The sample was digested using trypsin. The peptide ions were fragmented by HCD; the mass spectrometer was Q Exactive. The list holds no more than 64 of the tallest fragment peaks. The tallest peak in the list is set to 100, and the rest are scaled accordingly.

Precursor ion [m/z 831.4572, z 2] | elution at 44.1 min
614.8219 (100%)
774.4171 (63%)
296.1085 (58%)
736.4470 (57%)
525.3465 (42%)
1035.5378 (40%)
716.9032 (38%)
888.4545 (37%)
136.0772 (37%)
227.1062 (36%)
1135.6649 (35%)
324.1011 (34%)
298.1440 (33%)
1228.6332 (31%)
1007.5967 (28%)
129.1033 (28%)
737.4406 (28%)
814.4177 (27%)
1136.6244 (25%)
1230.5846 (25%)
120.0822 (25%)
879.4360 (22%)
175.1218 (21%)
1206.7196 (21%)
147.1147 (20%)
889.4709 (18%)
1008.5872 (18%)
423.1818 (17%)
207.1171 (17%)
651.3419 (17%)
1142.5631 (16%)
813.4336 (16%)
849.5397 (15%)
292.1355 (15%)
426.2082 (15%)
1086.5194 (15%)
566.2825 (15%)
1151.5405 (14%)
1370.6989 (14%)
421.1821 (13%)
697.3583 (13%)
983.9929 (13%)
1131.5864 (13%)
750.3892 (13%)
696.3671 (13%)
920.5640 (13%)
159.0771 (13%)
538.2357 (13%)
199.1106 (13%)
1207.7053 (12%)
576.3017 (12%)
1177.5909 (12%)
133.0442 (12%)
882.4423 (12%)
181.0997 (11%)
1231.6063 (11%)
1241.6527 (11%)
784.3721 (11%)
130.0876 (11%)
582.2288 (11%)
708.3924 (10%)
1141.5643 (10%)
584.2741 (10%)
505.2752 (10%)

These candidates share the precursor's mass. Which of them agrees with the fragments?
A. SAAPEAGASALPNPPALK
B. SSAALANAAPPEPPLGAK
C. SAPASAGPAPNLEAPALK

Option A: SAAPEAGASALPNPPALK. Match counts for b and y ions: 9 for A, 2 for B and 2 for C.

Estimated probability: 0.99
Peak labels: 147.1147 -> y1, 525.3465 -> y5, 736.4470 -> y7, 849.5397 -> y8, 920.5640 -> y9, 1007.5967 -> y10, 1135.6649 -> y12, 1206.7196 -> y13, 716.9032 -> y15(2+), 159.0771 -> b2, 584.2741 -> b7, 129.1033 -> y1-18, 130.0876 -> y1-17, 708.3924 -> y15-17(2+)